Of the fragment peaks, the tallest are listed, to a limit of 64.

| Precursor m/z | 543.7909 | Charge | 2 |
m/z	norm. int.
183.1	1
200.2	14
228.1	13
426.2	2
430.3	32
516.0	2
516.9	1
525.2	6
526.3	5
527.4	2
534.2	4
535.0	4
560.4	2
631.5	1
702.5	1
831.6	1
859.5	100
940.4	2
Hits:
#1 NIPAENITSK, probability 0.90
Modifications: none
Molecular formula: C46H79N13O17
Calculated monoisotopic mass: 1085.5717 Da
Error: -4.1 ppm
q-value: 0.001
From protein: Glucokinase (glcK_2, A0A0P0FR93)
Residues: 215-224
Precursor neutral mass: 1085.567 Da
Ion assignments: a2 at 200.2 | b2 at 228.1 | y8++ at 430.3 | b5 at 525.2 | y8 at 859.5 | b9 at 940.4

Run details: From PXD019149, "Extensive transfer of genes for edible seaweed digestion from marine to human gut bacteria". Derived from Bacteroides thetaiotaomicron. The sample: strain: 3731. The proteins had been digested by trypsin. Note that the instrument was LTQ Orbitrap Classic. MS2 resolution: low (0.5 m/z tolerance).